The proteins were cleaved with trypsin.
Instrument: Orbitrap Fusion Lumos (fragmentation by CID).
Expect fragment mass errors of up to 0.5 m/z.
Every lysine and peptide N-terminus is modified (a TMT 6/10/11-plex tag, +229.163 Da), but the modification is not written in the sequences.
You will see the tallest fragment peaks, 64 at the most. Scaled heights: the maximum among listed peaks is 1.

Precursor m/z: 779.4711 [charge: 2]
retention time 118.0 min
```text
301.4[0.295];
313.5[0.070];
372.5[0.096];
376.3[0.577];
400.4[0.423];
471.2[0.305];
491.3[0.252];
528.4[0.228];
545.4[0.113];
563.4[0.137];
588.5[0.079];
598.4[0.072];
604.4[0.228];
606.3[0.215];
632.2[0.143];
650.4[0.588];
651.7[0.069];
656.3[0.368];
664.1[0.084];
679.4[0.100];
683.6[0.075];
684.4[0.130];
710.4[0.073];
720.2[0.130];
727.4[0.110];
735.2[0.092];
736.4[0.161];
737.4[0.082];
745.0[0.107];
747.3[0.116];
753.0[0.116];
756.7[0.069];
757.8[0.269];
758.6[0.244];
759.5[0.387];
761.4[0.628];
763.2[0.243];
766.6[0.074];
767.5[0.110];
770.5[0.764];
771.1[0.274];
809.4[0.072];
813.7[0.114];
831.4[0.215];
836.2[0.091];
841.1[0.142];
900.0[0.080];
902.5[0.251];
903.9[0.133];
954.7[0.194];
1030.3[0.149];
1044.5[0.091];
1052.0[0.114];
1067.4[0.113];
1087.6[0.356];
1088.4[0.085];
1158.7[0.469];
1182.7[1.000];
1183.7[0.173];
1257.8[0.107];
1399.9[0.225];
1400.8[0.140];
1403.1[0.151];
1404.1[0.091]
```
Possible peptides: {"AVAGQANLLDK": "secure"}
PTMs: only the fixed ones | Precursor mass error: -1.0 ppm | Explained intensity: 49% | Backbone bonds with an ion: 9 of 10 | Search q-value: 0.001 | Measured neutral mass: 1556.928 Da
What each peak is:
- 301.4: b1
- 372.5: a2
- 376.3: y1
- 400.4: b2
- 471.2: b3
- 491.3: y2
- 528.4: b4
- 604.4: y3
- 656.3: b5
- 710.4: b6-NH3
- 727.4: b6
- 770.5: parent-H2O(2+)
- 831.4: y5
- 902.5: y6
- 954.7: b8
- 1087.6: y8
- 1158.7: y9
- 1182.7: b10
- 1183.7: b10 iso1
- 1257.8: y10